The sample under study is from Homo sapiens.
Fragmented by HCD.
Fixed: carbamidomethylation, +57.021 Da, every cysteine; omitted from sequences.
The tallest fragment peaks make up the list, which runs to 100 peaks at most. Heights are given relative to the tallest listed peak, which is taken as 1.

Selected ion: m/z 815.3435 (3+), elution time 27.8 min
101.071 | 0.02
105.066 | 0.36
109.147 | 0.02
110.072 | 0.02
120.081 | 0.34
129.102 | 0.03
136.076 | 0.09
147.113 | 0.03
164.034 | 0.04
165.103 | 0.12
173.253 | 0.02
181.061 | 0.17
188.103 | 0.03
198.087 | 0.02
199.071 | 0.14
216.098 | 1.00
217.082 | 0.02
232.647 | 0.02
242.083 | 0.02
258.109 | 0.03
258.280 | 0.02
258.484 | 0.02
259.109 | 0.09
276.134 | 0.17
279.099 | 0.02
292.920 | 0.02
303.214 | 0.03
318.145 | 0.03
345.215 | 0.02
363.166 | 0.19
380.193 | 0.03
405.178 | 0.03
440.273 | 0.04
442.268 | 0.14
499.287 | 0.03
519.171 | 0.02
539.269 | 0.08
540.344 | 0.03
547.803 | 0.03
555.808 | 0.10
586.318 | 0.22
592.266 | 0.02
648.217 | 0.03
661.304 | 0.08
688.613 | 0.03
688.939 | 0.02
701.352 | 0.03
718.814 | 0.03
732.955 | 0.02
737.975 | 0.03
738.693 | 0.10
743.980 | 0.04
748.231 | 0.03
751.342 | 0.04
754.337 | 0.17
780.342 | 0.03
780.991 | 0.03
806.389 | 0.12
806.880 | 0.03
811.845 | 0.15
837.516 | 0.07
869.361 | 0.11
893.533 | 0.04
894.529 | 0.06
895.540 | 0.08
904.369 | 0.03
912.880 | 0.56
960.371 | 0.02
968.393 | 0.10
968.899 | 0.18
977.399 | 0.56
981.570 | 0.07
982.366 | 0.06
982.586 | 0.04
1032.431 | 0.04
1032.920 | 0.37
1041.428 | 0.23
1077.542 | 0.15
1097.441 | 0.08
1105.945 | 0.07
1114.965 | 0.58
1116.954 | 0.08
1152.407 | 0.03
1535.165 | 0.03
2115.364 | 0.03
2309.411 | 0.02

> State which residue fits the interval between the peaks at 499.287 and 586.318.
Delta = 87.031; match: serine (S) (residue mass 87.032).

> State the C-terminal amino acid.
Lysine, symbol K.

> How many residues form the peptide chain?
22 residues.

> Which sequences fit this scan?
SQFQESDDADEDYGRDSGPPTK (prob. 0.99)

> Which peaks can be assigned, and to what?
101.071 [Imm-Q]; 120.081 [Imm-F]; 129.102 [y_1-18]; 136.076 [Imm-Y]; 147.113 [y_1]; 188.103 [a_2]; 198.087 [b_2-18]; 199.071 [b_2-17]; 216.098 [b_2]; 217.082 [internal-ES]; 258.109 [internal-QE]; 276.134 [internal-QF]; 279.099 [internal-DY]; 345.215 [y_3]; 363.166 [b_3]; 405.178 [internal-FQE]; 442.268 [y_4]; 499.287 [y_5]; 539.269 [y_10^2]; 586.318 [y_6]; 661.304 [y_12^2]; 701.352 [y_7]; 718.814 [y_13^2]; 754.337 [y_14^2]; 811.845 [y_15^2]; 869.361 [y_16^2]; 904.369 [y_17-17^2]; 912.880 [y_17^2]; 968.393 [y_18-18^2]; 968.899 [y_18-18^2 13C]; 977.399 [y_18^2]; 1032.431 [y_19-18^2]; 1032.920 [y_19-17^2]; 1041.428 [y_19^2]; 1077.542 [y_10]; 1114.965 [y_20^2]

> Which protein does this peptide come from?
Nuclear ubiquitous casein and cyclin-dependent kinase substrate 1 (NUCKS1, Q9H1E3), residues 14 to 35.

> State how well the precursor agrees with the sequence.
Theoretical m/z 815.3422; mass error +1.6 ppm.